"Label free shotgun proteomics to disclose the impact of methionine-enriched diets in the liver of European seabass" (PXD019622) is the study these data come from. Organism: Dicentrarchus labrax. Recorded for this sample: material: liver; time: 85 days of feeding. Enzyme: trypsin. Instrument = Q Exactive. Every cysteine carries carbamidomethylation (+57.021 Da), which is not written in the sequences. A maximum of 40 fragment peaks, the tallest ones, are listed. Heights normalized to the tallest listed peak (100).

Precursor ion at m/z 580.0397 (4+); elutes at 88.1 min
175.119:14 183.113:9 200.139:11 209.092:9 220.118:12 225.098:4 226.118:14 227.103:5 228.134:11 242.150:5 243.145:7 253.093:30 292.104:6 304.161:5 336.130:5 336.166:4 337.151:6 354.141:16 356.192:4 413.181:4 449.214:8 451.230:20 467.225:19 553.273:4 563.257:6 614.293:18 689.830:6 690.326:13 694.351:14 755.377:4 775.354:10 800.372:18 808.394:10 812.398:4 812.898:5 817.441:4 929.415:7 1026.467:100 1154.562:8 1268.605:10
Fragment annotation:
| m/z | ion |
|---|---|
| 175.119 | y1 |
| 304.161 | y2 |
| 451.230 | y3 |
| 226.118 | y3^2 |
| 614.293 | y4 |
| 800.372 | y5 |
| 929.415 | y6 |
| 1026.467 | y7 |
| 1154.562 | y8 |
| 1268.605 | y9 |
| 755.377 | y11^2 |
| 812.398 | y12^2 |
| 253.093 | b2 |
| 354.141 | b3 |
| 467.225 | b4 |
| 694.351 | b6 |
| 808.394 | b7 |
| 689.830 | y10-H2O^2 |
| 690.326 | y10-NH3^2 |
| 336.130 | b3-H2O |
| 449.214 | b4-H2O |
| 563.257 | b5-H2O |
| 225.098 | a2 |
| 200.139 | int(IN-CO) |
| 209.092 | int(PE-H2O) |
| 227.103 | int(PE) |
| 228.134 | int(IN) |
| 242.150 | int(LQ) |
| 243.145 | int(NK) |
| 356.192 | int(NLQ) |
| 413.181 | int(PEW) |
| 812.898 | y12^2 M+1 |
Peptide: HDTININLQNKPEWYFER - firm
Modifications: none; Theoretical neutral mass: 2316.1287 Da; Precursor mass error: +0.4 ppm; Intensity explained: 88%; Backbone bonds with an ion: 14 of 17; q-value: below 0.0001; Precursor neutral mass: 2316.130 Da